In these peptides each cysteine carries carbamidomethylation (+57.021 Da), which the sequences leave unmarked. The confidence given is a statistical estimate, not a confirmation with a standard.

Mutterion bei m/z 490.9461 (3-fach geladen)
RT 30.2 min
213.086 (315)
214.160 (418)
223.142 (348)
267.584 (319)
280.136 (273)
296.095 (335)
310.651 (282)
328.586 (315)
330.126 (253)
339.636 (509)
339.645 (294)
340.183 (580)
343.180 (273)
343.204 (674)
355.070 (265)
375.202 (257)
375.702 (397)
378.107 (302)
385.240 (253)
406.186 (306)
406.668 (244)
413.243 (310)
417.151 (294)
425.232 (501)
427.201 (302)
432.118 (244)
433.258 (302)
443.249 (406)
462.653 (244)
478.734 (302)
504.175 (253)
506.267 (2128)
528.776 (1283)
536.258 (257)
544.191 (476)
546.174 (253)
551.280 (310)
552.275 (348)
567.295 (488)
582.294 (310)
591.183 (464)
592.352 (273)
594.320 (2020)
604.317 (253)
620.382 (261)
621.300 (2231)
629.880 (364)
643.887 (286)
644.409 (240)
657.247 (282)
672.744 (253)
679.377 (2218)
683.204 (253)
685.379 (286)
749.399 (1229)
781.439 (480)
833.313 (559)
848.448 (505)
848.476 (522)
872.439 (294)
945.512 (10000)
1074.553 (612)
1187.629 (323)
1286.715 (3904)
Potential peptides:
* LAVLEPVKDYPAR | 99%
PTMs: none | Chemical formula: C68H111N17O19 | Intensity explained: 62% | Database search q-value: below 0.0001 | Protein: Transport protein (CCNA_00494, A0A0H3C5Z9) | Position in protein: 109-121 | Precursor neutral mass: 1469.816 Da | Termini: one end was not made by the enzyme | Residues the ladder does not order: P11-R13
Peaks accounted for:
213.086 (315) <unknown>
214.160 (418) <unknown>
223.142 (348) <unknown>
267.584 (319) <unknown>
280.136 (273) <unknown>
296.095 (335) <unknown>
310.651 (282) <unknown>
328.586 (315) <unknown>
330.126 (253) <unknown>
339.636 (509) <unknown>
339.645 (294) <unknown>
340.183 (580) <unknown>
343.180 (273) <unknown>
343.204 (674) <y3>
355.070 (265) <unknown>
375.202 (257) <y6^2>
375.702 (397) <unknown>
378.107 (302) <unknown>
385.240 (253) <unknown>
406.186 (306) <unknown>
406.668 (244) <unknown>
413.243 (310) <unknown>
417.151 (294) <unknown>
425.232 (501) <unknown>
427.201 (302) <unknown>
432.118 (244) <unknown>
433.258 (302) <unknown>
443.249 (406) <unknown>
462.653 (244) <unknown>
478.734 (302) <unknown>
504.175 (253) <unknown>
506.267 (2128) <y4>
528.776 (1283) <y9-18^2>
536.258 (257) <unknown>
544.191 (476) <unknown>
546.174 (253) <unknown>
551.280 (310) <unknown>
552.275 (348) <unknown>
567.295 (488) <unknown>
582.294 (310) <unknown>
591.183 (464) <unknown>
592.352 (273) <unknown>
594.320 (2020) <y10^2>
604.317 (253) <unknown>
620.382 (261) <unknown>
621.300 (2231) <y5>
629.880 (364) <unknown>
643.887 (286) <unknown>
644.409 (240) <unknown>
657.247 (282) <unknown>
672.744 (253) <unknown>
679.377 (2218) <y12^2>
683.204 (253) <unknown>
685.379 (286) <unknown>
749.399 (1229) <y6>
781.439 (480) <unknown>
833.313 (559) <unknown>
848.448 (505) <unknown>
848.476 (522) <y7>
872.439 (294) <unknown>
945.512 (10000) <y8>
1074.553 (612) <y9>
1187.629 (323) <y10>
1286.715 (3904) <y11>

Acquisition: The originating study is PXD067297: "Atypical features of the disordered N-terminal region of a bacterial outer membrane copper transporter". In terms of species, the sample is from Caulobacter vibrioides NA1000. Digest: trypsin. Spectra were acquired on timsTOF Pro.